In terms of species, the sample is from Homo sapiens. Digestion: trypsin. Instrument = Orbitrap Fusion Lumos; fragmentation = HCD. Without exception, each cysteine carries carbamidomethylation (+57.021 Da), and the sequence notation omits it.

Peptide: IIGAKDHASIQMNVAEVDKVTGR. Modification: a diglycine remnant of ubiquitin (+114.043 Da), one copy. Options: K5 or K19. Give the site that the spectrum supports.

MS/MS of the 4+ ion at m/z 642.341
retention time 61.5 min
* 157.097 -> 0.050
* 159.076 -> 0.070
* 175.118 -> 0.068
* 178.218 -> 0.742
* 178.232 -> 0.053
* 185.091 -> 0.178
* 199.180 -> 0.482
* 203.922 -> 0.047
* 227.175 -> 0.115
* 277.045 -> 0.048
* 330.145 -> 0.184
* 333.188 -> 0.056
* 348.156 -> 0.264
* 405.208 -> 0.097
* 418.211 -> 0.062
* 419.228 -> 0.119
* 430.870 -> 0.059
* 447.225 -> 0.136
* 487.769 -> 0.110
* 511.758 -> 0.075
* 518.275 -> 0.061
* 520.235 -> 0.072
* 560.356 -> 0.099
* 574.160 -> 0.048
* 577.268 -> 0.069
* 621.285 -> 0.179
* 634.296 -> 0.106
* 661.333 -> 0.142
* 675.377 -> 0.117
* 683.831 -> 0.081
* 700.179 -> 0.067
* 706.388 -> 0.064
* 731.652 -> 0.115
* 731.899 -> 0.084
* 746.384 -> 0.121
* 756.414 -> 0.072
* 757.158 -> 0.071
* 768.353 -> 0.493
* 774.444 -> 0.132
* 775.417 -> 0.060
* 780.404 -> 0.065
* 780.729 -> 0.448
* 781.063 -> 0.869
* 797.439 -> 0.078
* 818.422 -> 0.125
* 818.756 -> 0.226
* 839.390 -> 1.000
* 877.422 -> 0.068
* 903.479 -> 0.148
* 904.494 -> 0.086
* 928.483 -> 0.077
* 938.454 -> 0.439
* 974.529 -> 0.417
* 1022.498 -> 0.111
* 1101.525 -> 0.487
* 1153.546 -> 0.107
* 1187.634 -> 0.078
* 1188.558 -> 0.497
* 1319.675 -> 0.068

The modification is placed on K5, which gives IIGAK[GG]DHASIQMNVAEVDKVTGR. K5 fits y7 at 774.444, y8 at 903.479 and y9 at 974.529; the alternative, K19, fails to.

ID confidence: 0.99
Labelled peaks: 781.063 (y21³⁺ iso1) | 199.180 (a2) | 780.729 (y21³⁺) | 974.529 (y9) | 818.756 (y22³⁺ iso1) | 903.479 (y8) | 774.444 (y7) | 818.422 (y22³⁺) | 675.377 (y6) | 227.175 (b2) | 487.769 (y9²⁺) | 560.356 (y5) | 1187.634 (y11) | 175.118 (y1) | 780.404 (y14²⁺) | 333.188 (y3)